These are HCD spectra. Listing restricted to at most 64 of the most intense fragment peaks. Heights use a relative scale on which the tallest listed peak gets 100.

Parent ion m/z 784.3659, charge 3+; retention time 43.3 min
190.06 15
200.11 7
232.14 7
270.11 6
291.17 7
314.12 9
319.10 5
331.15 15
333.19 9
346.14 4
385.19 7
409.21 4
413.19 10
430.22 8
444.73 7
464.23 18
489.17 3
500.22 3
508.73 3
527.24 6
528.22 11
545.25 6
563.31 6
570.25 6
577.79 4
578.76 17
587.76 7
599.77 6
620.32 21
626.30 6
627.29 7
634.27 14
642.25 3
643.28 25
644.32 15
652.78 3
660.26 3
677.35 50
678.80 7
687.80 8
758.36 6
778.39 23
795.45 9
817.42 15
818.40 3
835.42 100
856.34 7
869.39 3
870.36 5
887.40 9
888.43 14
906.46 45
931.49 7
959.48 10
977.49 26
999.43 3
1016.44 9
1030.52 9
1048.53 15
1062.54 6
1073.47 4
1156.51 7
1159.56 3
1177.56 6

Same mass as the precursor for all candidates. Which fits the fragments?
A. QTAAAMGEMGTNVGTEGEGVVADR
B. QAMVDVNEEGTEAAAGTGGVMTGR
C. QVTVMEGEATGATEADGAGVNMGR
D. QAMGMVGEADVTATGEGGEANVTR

Pick B, QAMVDVNEEGTEAAAGTGGVMTGR. Matching the b and y ions to the spectrum gives 0 for A, 21 for B, 1 for C and 2 for D.

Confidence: 99%
Fragment assignments:
835.42	y9
677.35	y7
906.46	y10
977.49	y11
778.39	y8
620.32	y6
464.23	y4
1048.53	y12
644.32	b6
331.15	b3
888.43	y10-H2O
528.22	b5-NH3
959.48	y11-H2O
413.19	b4-NH3
314.12	b3-NH3
333.19	y3
887.40	b8
1016.44	b9
1030.52	y12-H2O
430.22	b4
627.29	b6-NH3
200.11	b2
1156.51	b11-H2O
444.73	y10-H2O++
232.14	y2
545.25	b5
758.36	b7
527.24	b5-H2O
626.30	b6-H2O
563.31	y5
1177.56	y13
870.36	b8-NH3
1073.47	b10
409.21	y9-H2O++
346.14	int MVD
869.39	b8-H2O
999.43	b9-NH3
818.40	y9-NH3
1159.56	y13-H2O